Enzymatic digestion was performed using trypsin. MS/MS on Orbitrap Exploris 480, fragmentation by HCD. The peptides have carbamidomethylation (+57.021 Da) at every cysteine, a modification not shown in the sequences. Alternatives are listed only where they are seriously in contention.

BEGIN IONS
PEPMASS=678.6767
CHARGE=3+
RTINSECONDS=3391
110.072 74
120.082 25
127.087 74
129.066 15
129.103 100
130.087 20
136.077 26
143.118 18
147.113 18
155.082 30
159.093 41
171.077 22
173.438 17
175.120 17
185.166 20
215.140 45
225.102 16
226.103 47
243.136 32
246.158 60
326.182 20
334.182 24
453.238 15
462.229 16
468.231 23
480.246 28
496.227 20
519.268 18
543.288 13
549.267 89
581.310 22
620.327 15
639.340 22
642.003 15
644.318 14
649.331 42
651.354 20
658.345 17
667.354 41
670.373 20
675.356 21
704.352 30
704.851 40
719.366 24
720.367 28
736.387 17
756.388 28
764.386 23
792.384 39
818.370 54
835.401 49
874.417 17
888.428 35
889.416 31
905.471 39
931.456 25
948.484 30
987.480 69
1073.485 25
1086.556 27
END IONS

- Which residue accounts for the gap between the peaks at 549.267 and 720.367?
  That is a gap of 171.100, so it matches lysine (K) with carbamylation (residue mass 171.101).

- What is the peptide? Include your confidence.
  IEWSKDEVVIDK(carb)STDAR
Chance of being right: 90%

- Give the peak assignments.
  175.12 y1+ | 246.16 y2+ | 462.23 y4+ | 549.27 y5+ | 720.37 y6+ | 835.40 y7+ | 948.48 y8+ | 243.14 b2+ | 888.43 b7+ | 987.48 b8+ | 1086.56 b9+ | 818.37 y7-NH3+ | 931.46 y8-NH3+ | 649.33 b11-NH3++ | 215.14 a2+ | 159.09 imm. W

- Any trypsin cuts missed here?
  Yes, 1: after K5.